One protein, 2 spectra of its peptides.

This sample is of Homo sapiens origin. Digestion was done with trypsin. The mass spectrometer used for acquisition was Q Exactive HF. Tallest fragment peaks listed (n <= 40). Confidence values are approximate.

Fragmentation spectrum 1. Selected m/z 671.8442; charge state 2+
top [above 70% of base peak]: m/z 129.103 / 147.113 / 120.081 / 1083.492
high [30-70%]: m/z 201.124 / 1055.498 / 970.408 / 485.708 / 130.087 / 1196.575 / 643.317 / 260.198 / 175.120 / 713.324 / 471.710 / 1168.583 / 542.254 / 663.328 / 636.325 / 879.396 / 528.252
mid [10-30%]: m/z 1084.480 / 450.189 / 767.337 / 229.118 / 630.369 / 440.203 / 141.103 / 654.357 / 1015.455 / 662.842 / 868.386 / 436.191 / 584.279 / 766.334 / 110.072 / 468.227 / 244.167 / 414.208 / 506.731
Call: APSGRDEPC[Carbamidomethyl]LLK
Match probability: 99%
Other contenders: nothing close
Ion assignments: 129.103 [y1-H2O+], 130.087 [y1-NH3+], 141.103 [a2+], 147.113 [y1+], 260.198 [y2+], 485.708 [b9++], 542.254 [b10++], 584.279 [b6+], 630.369 [y5+], 636.325 [y11++], 662.842 [p-H2O++], 663.328 [p-NH3++], 713.324 [b7+], 970.408 [b9+], 1055.498 [a10+], 1083.492 [b10+], 1168.583 [a11+], 1196.575 [b11+]

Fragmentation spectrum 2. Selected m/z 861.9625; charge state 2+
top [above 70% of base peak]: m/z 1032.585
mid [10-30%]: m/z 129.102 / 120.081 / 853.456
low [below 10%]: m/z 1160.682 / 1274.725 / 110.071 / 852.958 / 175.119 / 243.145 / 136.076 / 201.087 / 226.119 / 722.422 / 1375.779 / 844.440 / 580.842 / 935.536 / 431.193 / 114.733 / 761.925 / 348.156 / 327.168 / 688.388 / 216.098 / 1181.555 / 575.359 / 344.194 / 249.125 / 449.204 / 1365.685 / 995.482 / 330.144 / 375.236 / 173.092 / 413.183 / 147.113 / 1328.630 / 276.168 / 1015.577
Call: EAFTNKPNVFTVVTR
Match probability: 99%
Other contenders: nothing close
Ion assignments: 120.081 [Imm-F], 173.092 [a2+], 175.119 [y1+], 201.087 [b2+], 216.098 [internal TN], 243.145 [internal NK], 249.125 [internal FT], 276.168 [y2+], 330.144 [b3-H2O+], 344.194 [internal TNK], 348.156 [b3+], 375.236 [y3+], 431.193 [b4-H2O+], 449.204 [b4+], 580.842 [y10++], 688.388 [y12++], 722.422 [y6+], 761.925 [y13++], 852.958 [p-H2O++], 853.456 [p-NH3++], 935.536 [y8+], 1032.585 [y9+], 1160.682 [y10+], 1274.725 [y11+], 1375.779 [y12+]

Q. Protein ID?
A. Filamin-B (FLNB, O75369).